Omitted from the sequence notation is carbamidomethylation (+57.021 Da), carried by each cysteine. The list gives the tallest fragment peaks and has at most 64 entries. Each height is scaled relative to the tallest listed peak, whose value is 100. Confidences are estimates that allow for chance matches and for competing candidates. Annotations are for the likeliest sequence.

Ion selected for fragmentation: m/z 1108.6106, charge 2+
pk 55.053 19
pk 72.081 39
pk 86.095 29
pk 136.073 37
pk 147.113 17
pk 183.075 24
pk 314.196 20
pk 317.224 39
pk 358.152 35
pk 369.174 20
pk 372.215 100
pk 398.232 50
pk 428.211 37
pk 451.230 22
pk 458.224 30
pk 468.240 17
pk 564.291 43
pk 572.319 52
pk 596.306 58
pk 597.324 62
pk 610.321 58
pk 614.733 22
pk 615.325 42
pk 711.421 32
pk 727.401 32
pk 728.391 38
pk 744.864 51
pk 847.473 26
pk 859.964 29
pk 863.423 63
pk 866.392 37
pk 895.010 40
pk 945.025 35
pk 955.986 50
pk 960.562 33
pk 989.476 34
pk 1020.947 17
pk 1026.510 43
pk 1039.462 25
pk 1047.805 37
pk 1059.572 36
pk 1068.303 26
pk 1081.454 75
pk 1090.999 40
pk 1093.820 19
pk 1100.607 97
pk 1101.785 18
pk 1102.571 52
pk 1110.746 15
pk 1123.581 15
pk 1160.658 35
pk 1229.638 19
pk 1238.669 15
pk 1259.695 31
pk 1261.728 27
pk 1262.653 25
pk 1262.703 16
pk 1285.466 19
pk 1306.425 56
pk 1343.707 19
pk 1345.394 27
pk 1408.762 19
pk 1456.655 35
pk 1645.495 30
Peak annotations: {"y1": 147.113, "y5": 597.324, "y7": 847.473, "y8": 960.562, "y10": 1160.658, "y11": 1261.728, "b7": 727.401, "y10-NH3++": 572.319, "b6-H2O": 596.306, "b12-H2O": 1238.669, "b18-H2O++": 945.025, "imm(V)": 72.081, "imm(L/I)": 86.095, "imm(Y)": 136.073}
Putative IDs:
  VSLQADIEVTSILHISSIYK - strong, 90%
Modifications: none
Calculated monoisotopic mass: 2215.2100 Da
Bonds covered: 7 of 19
From protein: Calcium-binding tyrosine phosphorylation-regulated protein (CABYR, A0A3Q2H8I8)
Taxon: Equus caballus
Measured neutral mass: 2215.207 Da

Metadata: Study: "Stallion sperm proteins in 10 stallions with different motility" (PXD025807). The sample is from Equus caballus. Sample conditions: material: spermatozoa; method: reversed-phase UHPLC, positive ESI, Q-TOF, auto MS/MS, label-free. Digestion enzyme: trypsin. The fragmentation method was CID.